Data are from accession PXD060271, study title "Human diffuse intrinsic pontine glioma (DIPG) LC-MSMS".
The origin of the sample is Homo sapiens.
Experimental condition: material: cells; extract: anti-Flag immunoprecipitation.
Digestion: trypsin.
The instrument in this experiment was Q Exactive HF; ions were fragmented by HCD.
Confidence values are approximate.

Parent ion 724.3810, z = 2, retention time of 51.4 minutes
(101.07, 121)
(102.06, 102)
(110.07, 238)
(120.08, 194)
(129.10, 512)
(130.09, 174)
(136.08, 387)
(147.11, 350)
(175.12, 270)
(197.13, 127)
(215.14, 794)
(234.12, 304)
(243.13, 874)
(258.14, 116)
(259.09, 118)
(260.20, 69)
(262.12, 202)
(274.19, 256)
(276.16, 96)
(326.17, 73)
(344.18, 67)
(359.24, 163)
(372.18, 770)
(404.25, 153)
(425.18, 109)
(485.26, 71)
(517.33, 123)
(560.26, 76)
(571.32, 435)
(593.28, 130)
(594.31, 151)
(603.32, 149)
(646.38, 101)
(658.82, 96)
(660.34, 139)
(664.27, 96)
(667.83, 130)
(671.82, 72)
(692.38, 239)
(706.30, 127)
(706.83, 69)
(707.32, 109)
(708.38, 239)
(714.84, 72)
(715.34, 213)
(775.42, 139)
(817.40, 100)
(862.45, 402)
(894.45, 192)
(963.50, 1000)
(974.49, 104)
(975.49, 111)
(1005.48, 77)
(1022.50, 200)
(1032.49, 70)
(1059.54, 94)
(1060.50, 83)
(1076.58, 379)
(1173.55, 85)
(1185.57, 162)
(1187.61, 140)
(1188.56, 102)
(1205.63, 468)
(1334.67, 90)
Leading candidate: LEEITSEELKEK
Estimated confidence: 0.99
PTMs: none; Share of listed intensity explained: 55%; Cleavages seen: 11 of 11; Species: Homo sapiens
Assignments:
147.11 → y1
276.16 → y2
404.25 → y3
517.33 → y4
646.38 → y5
775.42 → y6
862.45 → y7
963.50 → y8
1076.58 → y9
1205.63 → y10
603.32 → y10(2+)
1334.67 → y11
667.83 → y11(2+)
243.13 → b2
372.18 → b3
485.26 → b4
129.10 → y1-H2O
130.09 → y1-NH3
258.14 → y2-H2O
1187.61 → y10-H2O
594.31 → y10-H2O(2+)
215.14 → a2
344.18 → a3
259.09 → EE internal
102.06 → Imm-E